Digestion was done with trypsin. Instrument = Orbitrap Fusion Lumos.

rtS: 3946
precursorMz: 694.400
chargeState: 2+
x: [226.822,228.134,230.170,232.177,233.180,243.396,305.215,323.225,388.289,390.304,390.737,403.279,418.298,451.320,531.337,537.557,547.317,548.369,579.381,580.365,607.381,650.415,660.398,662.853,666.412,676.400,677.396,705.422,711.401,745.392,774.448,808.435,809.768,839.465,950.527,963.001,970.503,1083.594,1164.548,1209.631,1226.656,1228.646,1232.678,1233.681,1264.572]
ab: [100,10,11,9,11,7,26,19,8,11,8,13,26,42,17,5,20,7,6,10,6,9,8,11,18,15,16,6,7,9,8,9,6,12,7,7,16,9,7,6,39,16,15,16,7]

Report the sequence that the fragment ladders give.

Precursor m/z 694.400 at 2+ works out to 1386.785 Da neutral mass.

Start at 19.018 (water plus a proton) and follow the y series from the C-terminus:
y1 451.320: +432.302 = K(+304.21)
y2 580.365: +129.045 = E
y3 711.401: +131.036 = M
y 839.465: +128.064 = possibly Q, or A + G
y 970.503: +131.038 = M
Step from the last y ion to MH+: 417.29 = L/I with the terminal +304.21

b ladder as read from the N-terminus, with a proton (1.007) as the base:
b1 418.298: +417.291 = L/I with the terminal +304.21
b 677.396: +259.098 = possibly C(+57.02) + V, or M + Q
b 808.435: +131.039 = M
Interval from the last b ion to the full peptide (MH+ less H2O): 561.35 = possibly E + K(+304.21)

Putting the steps together: [TMTpro]-LM[gap 128.064]MEK[TMTpro]. This is not a full sequence. L stands for leucine or isoleucine, which have the same mass.

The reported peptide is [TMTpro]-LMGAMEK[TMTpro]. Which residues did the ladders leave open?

GA accounts for the 128.064 gap (calc. 128.059).
Calculated mass 1386.786 Da; observed 1386.785 Da.

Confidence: 0.98
Peaks accounted for:
  451.32 y1+
  580.37 y2+
  711.40 y3+
  839.47 y5+
  970.50 y6+
  418.30 b1+
  677.40 b4+
  808.44 b5+
  390.30 a1+
  305.22 whole tag